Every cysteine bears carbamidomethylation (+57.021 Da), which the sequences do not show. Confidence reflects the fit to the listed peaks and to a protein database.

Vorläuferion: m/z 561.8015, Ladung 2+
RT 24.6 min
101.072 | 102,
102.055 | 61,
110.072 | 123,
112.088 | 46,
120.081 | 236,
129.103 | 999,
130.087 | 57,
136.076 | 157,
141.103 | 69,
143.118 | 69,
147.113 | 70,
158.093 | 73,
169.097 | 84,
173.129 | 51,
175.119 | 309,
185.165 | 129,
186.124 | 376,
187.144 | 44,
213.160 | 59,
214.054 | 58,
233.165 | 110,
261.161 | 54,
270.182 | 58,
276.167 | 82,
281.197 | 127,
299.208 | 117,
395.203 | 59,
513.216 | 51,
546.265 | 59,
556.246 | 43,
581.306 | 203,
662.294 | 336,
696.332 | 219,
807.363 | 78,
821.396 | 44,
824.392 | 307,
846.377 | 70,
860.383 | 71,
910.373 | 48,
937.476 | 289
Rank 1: GKLQDSVGYR (confidence 99%)
Modified residues: none
Molecular formula: C48H79N15O16
Theoretical neutral mass: 1121.5829 Da
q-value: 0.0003
From protein: Microsomal triglyceride transfer protein large subunit (MTTP, P55157)
Residues: 49-58
Precursor neutral mass: 1121.588 Da
Fragment ions: Imm-Q at 101.072, Imm-R-NH3 at 112.088, Imm-Y at 136.076, y(1)-NH3+ at 158.093, b(2)-NH3+ at 169.097, y(1)+ at 175.119, b(2)+ at 186.124, b(3)-H2O+ at 281.197, b(3)+ at 299.208, y(3)+ at 395.203, y(5)+ at 581.306, y(6)+ at 696.332, y(7)-NH3+ at 807.363, y(7)+ at 824.392, y(8)+ at 937.476

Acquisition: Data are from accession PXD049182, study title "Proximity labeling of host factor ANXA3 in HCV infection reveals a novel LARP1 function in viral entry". Experimental condition: organism: Homo sapiens; hepatitis C virus; strain: Huh7.5; material: cell lysate streptavidin pull-down; extract: biotinylated proteins, streptavidin enrichment, in-gel trypsin digest. enzyme=trypsin. Instrument: Q Exactive, HCD.